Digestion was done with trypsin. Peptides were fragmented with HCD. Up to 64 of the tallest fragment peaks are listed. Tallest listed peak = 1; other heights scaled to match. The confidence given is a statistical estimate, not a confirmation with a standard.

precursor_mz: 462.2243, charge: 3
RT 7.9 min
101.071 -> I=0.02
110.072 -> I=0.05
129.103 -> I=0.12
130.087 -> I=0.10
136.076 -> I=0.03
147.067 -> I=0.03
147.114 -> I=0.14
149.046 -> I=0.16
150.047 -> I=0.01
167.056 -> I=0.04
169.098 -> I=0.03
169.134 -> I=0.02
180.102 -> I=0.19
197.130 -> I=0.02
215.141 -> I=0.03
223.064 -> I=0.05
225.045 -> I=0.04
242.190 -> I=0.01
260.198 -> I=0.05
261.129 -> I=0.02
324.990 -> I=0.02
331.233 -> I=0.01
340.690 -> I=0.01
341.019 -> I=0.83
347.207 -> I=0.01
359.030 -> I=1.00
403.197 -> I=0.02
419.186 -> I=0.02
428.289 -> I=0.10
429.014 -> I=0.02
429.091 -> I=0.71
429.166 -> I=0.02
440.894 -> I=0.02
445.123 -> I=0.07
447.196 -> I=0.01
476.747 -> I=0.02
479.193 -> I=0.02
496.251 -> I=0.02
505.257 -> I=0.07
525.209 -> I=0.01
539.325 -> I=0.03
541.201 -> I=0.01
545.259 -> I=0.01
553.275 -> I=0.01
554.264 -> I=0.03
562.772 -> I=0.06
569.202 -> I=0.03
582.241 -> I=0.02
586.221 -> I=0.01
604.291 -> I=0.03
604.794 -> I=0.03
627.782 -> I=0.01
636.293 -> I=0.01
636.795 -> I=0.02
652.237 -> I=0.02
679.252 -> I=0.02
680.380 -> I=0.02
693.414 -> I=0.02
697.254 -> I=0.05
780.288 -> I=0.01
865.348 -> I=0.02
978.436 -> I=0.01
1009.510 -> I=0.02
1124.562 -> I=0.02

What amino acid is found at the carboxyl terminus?
K = lysine.

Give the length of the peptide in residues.
Length: 13 residues.

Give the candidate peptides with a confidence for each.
{"IM(+15.99)N(+0.98)GSGDHQPALK": 0.99}

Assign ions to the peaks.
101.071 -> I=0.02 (imm Q)
110.072 -> I=0.05 (imm H)
129.103 -> I=0.12 (y1-H2O)
130.087 -> I=0.10 (y1-NH3)
136.076 -> I=0.03 (?)
147.067 -> I=0.03 (?)
147.114 -> I=0.14 (y1)
149.046 -> I=0.16 (?)
150.047 -> I=0.01 (?)
167.056 -> I=0.04 (?)
169.098 -> I=0.03 (?)
169.134 -> I=0.02 (?)
180.102 -> I=0.19 (?)
197.130 -> I=0.02 (b2-CH4SO)
215.141 -> I=0.03 (?)
223.064 -> I=0.05 (?)
225.045 -> I=0.04 (?)
242.190 -> I=0.01 (y2-H2O)
260.198 -> I=0.05 (y2)
261.129 -> I=0.02 (b2)
324.990 -> I=0.02 (?)
331.233 -> I=0.01 (y3)
340.690 -> I=0.01 (?)
341.019 -> I=0.83 (?)
347.207 -> I=0.01 (y6++)
359.030 -> I=1.00 (?)
403.197 -> I=0.02 (?)
419.186 -> I=0.02 (?)
428.289 -> I=0.10 (y4)
429.014 -> I=0.02 (?)
429.091 -> I=0.71 (?)
429.166 -> I=0.02 (?)
440.894 -> I=0.02 (precursor-CH4SO+++)
445.123 -> I=0.07 (?)
447.196 -> I=0.01 (?)
476.747 -> I=0.02 (y9++)
479.193 -> I=0.02 (b9++)
496.251 -> I=0.02 (y10-H2O++)
505.257 -> I=0.07 (y10++)
525.209 -> I=0.01 (?)
539.325 -> I=0.03 (y5-NH3)
541.201 -> I=0.01 (?)
545.259 -> I=0.01 (?)
553.275 -> I=0.01 (?)
554.264 -> I=0.03 (y11-NH3++)
562.772 -> I=0.06 (y11++)
569.202 -> I=0.03 (?)
582.241 -> I=0.02 (?)
586.221 -> I=0.01 (?)
604.291 -> I=0.03 (y12-CH4SO++)
604.794 -> I=0.03 (y12-CH4SO++ 13C)
627.782 -> I=0.01 (y12-NH3++)
636.293 -> I=0.01 (y12++)
636.795 -> I=0.02 (?)
652.237 -> I=0.02 (?)
679.252 -> I=0.02 (?)
680.380 -> I=0.02 (?)
693.414 -> I=0.02 (y6)
697.254 -> I=0.05 (?)
780.288 -> I=0.01 (?)
865.348 -> I=0.02 (?)
978.436 -> I=0.01 (?)
1009.510 -> I=0.02 (y10)
1124.562 -> I=0.02 (?)

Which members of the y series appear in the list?
y1, y2, y3, y4, y6, y9, y10, y11 and y12.